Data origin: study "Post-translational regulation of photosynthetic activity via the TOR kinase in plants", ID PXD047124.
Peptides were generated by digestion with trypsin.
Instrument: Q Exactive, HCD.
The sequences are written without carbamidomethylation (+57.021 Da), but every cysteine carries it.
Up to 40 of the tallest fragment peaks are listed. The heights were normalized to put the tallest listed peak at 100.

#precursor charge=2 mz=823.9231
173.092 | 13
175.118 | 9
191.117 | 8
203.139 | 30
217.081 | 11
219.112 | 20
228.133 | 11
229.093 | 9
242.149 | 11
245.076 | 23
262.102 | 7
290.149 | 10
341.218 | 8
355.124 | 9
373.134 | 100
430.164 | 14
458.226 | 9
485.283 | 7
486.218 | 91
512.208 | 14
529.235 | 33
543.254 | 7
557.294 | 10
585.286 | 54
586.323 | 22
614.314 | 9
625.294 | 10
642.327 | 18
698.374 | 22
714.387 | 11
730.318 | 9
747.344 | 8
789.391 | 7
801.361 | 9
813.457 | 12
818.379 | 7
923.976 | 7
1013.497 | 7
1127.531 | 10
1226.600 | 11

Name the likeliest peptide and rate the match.
DEQLVISNNNVFAAL
Reliability: very high

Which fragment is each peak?
191.117 = internal FA-CO, 203.139 = y2+, 217.081 = a2+, 219.112 = internal FA, 229.093 = internal NN, 242.149 = internal QL, 245.076 = b2+, 290.149 = internal FAA, 341.218 = internal QLV, 355.124 = b3-H2O+, 373.134 = b3+, 430.164 = internal SNNN, 458.226 = a4+, 486.218 = b4+, 557.294 = a5+, 585.286 = b5+, 698.374 = b6+, 1013.497 = b9+, 1127.531 = b10+, 1226.600 = b11+

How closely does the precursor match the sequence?
The calculated m/z equals 823.9229; accordingly, the error equals +0.3 ppm.

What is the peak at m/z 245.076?
It is b2+ at m/z 245.076: the first 2 residues (DE), charge 1+.

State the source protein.
Eukaryotic translation initiation factor 3 subunit J-A-like (LOC104231997, A0A1U7X149, Nicotiana sylvestris), residues 9 to 23; it is shared, with other genes numbering 1.

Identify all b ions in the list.
b2, b3, b4, b5, b6, b9, b10 and b11.